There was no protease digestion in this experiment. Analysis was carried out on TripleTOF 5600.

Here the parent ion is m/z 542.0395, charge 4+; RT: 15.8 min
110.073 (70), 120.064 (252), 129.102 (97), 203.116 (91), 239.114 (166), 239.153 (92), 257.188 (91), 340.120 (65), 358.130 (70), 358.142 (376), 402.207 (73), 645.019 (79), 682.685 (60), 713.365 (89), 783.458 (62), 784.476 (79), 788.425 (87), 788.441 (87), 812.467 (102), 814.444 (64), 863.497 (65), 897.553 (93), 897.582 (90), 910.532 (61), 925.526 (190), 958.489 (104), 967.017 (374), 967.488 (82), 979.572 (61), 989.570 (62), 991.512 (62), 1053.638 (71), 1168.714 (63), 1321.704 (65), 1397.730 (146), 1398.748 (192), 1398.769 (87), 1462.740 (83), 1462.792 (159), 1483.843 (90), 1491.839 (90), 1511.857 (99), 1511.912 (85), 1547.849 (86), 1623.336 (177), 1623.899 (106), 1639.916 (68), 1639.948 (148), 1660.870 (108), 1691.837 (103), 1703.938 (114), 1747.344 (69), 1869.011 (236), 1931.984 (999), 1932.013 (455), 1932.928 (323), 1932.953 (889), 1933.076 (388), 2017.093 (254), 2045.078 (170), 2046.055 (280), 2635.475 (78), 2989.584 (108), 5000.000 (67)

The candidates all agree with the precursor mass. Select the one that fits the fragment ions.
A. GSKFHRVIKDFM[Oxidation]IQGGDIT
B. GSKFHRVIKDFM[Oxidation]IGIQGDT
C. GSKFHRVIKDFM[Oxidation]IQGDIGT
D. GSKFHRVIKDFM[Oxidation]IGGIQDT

Answer: A (GSKFHRVIKDFM[Oxidation]IQGGDIT). Matched b and y ions: 13 for A, 9 for B, 10 for C and 9 for D.

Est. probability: 99%
Peak labels: 110.073 (immonium H) | 120.064 (y1) | 358.130 (QGGD internal) | 402.207 (b4-18) | 645.019 (b17^3+) | 682.685 (b18^3+) | 713.365 (b6) | 788.425 (b13^2+) | 812.467 (b7) | 925.526 (b8) | 958.489 (b17-17^2+) | 967.017 (b17^2+) | 1053.638 (b9) | 1398.769 (b12-64) | 1462.740 (b12) | 1511.857 (b13-64) | 1639.916 (b14-64) | 1703.938 (b14) | 1932.953 (b17) | 2046.055 (b18)